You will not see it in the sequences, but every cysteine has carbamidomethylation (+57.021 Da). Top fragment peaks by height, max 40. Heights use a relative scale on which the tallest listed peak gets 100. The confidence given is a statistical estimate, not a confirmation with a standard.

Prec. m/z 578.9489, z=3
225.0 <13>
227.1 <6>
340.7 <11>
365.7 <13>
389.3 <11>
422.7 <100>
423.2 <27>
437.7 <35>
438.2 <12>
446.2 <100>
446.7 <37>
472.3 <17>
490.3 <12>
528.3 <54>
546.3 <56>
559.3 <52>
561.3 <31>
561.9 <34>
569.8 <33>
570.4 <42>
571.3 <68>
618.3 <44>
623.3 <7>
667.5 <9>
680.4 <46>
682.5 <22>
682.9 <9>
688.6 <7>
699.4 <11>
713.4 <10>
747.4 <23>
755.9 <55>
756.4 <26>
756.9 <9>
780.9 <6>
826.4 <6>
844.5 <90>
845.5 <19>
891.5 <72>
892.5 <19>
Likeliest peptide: SHLRGEPNPEQWER
Confidence: secure
Mods: none
Molecular formula: C74H111N25O24
Share of listed intensity explained: 61%
Cleavages seen: 9 of 13
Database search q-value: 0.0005
Peaks accounted for:
ion	m/z
b2	225.0
b6(2+)	340.7
b7(2+)	389.3
y6(2+)	422.7
b8(2+)	446.2
y3-18	472.3
y3	490.3
y8(2+)	528.3
b10(2+)	559.3
y4	618.3
b11(2+)	623.3
b6	680.4
y11(2+)	699.4
y5	747.4
y12(2+)	755.9
b13(2+)	780.9
y6-18	826.4
y6	844.5
y6 13C	845.5
b8	891.5
b8 13C	892.5

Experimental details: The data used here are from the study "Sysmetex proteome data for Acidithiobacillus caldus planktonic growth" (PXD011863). Taxonomy: Acidithiobacillus caldus. Recorded for this sample: material: planktonic cells. Enzymatic digestion was performed using trypsin. Measured on LTQ Orbitrap Elite. The fragment scans are low resolution (about ±0.5 m/z).